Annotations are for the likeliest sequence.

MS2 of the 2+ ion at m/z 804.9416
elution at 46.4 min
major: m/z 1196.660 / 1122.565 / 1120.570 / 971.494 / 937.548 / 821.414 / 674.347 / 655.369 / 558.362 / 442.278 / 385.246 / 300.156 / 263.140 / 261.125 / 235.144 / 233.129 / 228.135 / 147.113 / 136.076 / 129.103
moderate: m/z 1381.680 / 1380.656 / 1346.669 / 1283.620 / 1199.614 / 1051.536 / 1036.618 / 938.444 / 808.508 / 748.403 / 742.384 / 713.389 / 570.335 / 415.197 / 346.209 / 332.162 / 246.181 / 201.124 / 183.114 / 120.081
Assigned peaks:
y1	147.113
y2	246.181
y5	558.362
y7	808.508
y8	937.548
y9	1036.618
y10	1196.660
y11(2+)	655.369
y13(2+)	748.403
b3	300.156
b8	938.444
b9	1051.536
b10	1122.565
y1-H2O	129.103
Best candidate: IADIC(+57.02)VEHLALQVK [0.99]
Chemical formula: C71H121N19O21S | Error: -1.2 ppm | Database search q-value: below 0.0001 | Protein's organism: Gibberella zeae | Precursor neutral mass: 1607.869 Da | Order not shown by the fragments: A2-D3, L11-Q12

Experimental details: The origin of the sample is Fusarium graminearum. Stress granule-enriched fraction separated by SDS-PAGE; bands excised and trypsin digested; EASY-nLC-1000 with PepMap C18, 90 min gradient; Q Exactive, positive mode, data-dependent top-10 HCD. Proteolysis was carried out with trypsin. Note that the instrument was Q Exactive.